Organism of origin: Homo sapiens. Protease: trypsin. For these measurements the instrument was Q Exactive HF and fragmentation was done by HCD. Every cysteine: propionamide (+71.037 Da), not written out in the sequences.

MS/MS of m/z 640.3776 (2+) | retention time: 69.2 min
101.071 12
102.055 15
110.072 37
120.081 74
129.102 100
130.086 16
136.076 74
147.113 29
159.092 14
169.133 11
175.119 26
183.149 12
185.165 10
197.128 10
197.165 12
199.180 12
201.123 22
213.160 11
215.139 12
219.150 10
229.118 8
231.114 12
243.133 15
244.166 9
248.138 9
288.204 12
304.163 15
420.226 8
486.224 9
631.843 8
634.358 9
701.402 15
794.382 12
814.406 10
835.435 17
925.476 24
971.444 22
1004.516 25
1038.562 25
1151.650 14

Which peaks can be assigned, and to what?
- 147.113: y1
- 420.226: y3
- 634.358: y5
- 925.476: y7
- 1038.562: y8
- 1151.650: y9
- 129.102: y1-H2O
- 130.086: y1-NH3
- 101.071: Imm-Q
- 136.076: Imm-Y
- 159.092: Imm-W

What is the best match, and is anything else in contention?
KLIYQTLSWK
How sure: 0.99

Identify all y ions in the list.
y1, y3, y5, y7, y8 and y9.

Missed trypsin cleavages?
Total missed: 1 (after K1).

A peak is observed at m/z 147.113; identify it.
The peak at m/z 147.113 belongs to y1, i.e. the last residue (K), charge 1+.

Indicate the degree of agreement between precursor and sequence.
Calc. m/z 640.3741, error +5.5 ppm.